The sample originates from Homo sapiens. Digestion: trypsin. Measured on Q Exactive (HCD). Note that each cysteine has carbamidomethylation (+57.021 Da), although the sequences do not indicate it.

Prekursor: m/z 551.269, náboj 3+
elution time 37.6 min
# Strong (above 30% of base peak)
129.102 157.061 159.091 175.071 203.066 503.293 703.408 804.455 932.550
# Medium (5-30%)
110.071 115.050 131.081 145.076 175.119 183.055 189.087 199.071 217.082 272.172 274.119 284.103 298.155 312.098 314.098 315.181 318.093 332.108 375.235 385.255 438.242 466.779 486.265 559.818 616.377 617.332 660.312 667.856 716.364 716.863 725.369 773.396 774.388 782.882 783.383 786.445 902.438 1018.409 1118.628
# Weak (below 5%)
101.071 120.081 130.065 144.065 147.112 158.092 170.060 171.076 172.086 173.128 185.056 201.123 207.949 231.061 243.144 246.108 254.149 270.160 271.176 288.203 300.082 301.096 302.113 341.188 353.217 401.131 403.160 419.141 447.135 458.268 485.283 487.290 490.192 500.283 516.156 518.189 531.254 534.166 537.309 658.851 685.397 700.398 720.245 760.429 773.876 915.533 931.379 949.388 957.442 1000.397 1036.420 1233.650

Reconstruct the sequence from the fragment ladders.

Precursor m/z = 551.269, charge = 3+, neutral mass = 1650.785 Da.

Start at 19.018 (water plus a proton) and follow the y series from the C-terminus:
y1 175.119: +156.101 = R
y2 288.203: +113.084 = L/I
y3 375.235: +87.032 = S
y4 503.293: +128.058 = Q
y5 616.377: +113.084 = L/I
y6 703.408: +87.031 = S
y7 804.455: +101.047 = T
y8 932.550: +128.095 = K
y9 1118.628: +186.078 = W
y10 1233.650: +115.022 = D
MH+ exceeds the last y ion by 418.14, corresponding to a gap (residues unknown)

b ladder from the N-terminus, baseline proton = 1.007:
b2 203.066: +202.059 = maybe A + M, or D + S; order not shown
b3 318.093: +115.027 = D
b4 419.141: +101.048 = T
b5 534.166: +115.025 = D
b6 720.245: +186.079 = W
b8 949.388: +229.143 = maybe K + T; order not shown
b9 1036.420: +87.032 = S

From these steps alone: {202.059}DTDWKTSLQSLR. Any L could be I.

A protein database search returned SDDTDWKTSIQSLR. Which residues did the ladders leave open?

SD weighs 202.059, for the gap of 202.059.
Whole peptide: calculated 1650.785 Da, measured 1650.785.

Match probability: 99%
Assignments: y7 804.455, b2 203.066, y4 503.293, a2 175.071, y6 703.408, imm. W 159.091, y8 932.550, y12++ 725.369, y3 375.235, y5 616.377, y1 175.119, b3 318.093, y9++ 559.818, y8++ 466.779, int(DDT) 332.108, int(DDT-H2O) 314.098, y11++ 667.856, int(WK) 315.181, y13++ isotope 783.383, int(DT) 217.082, y7-H2O 786.445, y13++ 782.882, y10++ 617.332, y4-NH3 486.265, y12-NH3++ 716.863, int(TS) 189.087, y12-H2O++ 716.364, int(DW-CO) 274.119, int(DT-H2O) 199.071, b9-H2O 1018.409, y9 1118.628, int(SI-CO) 173.128, y2 288.203, int(DD) 231.061, b5-H2O 516.156, y11-H2O++ 658.851, b3-H2O 300.082, b4-H2O 401.131, b4 419.141, b5 534.166, imm. Q 101.071, int(SI) 201.123, int(DW) 302.113, int(DDTD) 447.135, y4-H2O 485.283, y13-H2O++ 773.876, int(DTDW) 518.189, b9 1036.420, int(TS-H2O) 171.076, y10 1233.650, b2-H2O 185.056, y4-H2O++ 243.144, y1-NH3 158.092, y8-NH3++ 458.268, b8-H2O 931.379, b6 720.245, int(TDW) 403.160, b8 949.388, int(TDWK) 531.254, y6-H2O 685.397, y2-NH3 271.176